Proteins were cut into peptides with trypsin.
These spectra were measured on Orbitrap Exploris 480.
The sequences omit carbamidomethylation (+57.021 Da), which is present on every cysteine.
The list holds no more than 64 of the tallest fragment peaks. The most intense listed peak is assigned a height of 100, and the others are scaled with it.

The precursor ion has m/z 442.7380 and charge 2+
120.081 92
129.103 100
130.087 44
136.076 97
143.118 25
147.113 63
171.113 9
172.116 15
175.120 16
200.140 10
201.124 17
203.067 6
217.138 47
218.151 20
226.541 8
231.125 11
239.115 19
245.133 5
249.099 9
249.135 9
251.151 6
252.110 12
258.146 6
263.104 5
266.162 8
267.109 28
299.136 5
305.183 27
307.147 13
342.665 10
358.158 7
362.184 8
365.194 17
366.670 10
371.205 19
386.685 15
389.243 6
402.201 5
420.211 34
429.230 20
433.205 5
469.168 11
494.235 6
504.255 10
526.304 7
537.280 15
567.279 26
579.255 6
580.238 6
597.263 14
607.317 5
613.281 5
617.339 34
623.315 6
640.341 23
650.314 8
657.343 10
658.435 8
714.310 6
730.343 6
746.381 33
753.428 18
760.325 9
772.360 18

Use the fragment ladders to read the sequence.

From precursor m/z 442.7380 and charge 2+, the neutral mass comes to 883.461 Da.

Here is the y series, read from the C-terminus and starting from water plus a proton (19.018):
y1 147.113: +128.095 = K
y3 389.243: +242.130 = possibly E + L/I, or K + N
y4 526.304: +137.061 = H
y5 640.341: +114.037 = N
y6 753.428: +113.087 = L/I
The gap from the last y ion to the whole peptide (MH+) is 131.04, which corresponds to M

These steps get as far as MLNH{242.130}K, leaving the gaps open. Each L may be isoleucine.

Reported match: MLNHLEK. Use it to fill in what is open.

Gap 242.130 -> LE (242.127)
Whole peptide: calculated 883.459 Da, measured 883.461.

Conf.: 99%
What each peak is:
129.103	y1-18
130.087	y1-17
147.113	y1
217.138	a2
245.133	b2
258.146	y2-18
389.243	y3
526.304	y4
623.315	y5-17
640.341	y5
753.428	y6
Likely interfering peptide: KHESDYFDSAK, charge 3, m/z 442.87; its peaks: y2 218.151, b2 266.162, y3 305.183, y4 420.211, y5 567.279, b5 597.263, y6 730.343, b6 760.325